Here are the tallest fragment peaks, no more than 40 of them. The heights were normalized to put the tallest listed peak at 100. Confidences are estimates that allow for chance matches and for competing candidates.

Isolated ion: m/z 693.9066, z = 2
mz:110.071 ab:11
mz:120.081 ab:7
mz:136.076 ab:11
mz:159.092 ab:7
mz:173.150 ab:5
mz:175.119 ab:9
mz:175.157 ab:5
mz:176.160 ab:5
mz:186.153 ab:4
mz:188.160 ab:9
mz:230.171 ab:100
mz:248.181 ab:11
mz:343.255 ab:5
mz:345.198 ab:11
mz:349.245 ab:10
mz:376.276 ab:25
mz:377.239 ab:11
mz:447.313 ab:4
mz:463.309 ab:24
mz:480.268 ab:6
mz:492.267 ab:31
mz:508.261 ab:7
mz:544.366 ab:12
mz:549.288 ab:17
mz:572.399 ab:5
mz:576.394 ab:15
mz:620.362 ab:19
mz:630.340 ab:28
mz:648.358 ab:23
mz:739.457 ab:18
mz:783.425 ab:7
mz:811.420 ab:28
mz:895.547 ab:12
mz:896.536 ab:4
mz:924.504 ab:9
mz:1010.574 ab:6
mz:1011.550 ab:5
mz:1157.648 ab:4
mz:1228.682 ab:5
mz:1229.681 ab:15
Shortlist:
- [TMT6plex]-FDGVYISK[TMT6plex] (secure)
Formula: C60[13C]8H105N11[15N]2O17
Theoretical neutral mass: 1385.7960 Da
Precursor error: +1.9 ppm
Intensity explained: 73%
Bond coverage: 7 of 7
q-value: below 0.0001
Neutral mass: 1385.799 Da
Identified fragments:
  120.081 imm F
  136.076 imm Y
  230.171 whole tag
  349.245 a(1)
  376.276 y(1)
  377.239 b(1)
  463.309 y(2)
  492.267 b(2)
  549.288 b(3)
  576.394 y(3)
  620.362 a(4)
  630.340 b(4)-H2O
  648.358 b(4)
  739.457 y(4)
  783.425 a(5)
  811.420 b(5)
  895.547 y(6)
  924.504 b(6)
  1010.574 y(7)

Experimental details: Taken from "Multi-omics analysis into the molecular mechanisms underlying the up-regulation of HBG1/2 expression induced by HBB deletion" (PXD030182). The material is from Homo sapiens. The study asks how homozygous knockout of HBB in the human erythroid progenitor cell line HUDEP2 leads to up-regulation of HBG1/2 (fetal globin). Wild-type and HBB-knockout cells (three biological replicates each) were compared by ATAC-seq, RNA-seq, TMT-labelled proteomics and TiO2-enriched phosphoproteomics. Sample details: strain: HUDEP2; material: cells; mixed conditions: wild type and HBB knockout. Digestion protease: trypsin. Measured on LTQ Orbitrap (HCD).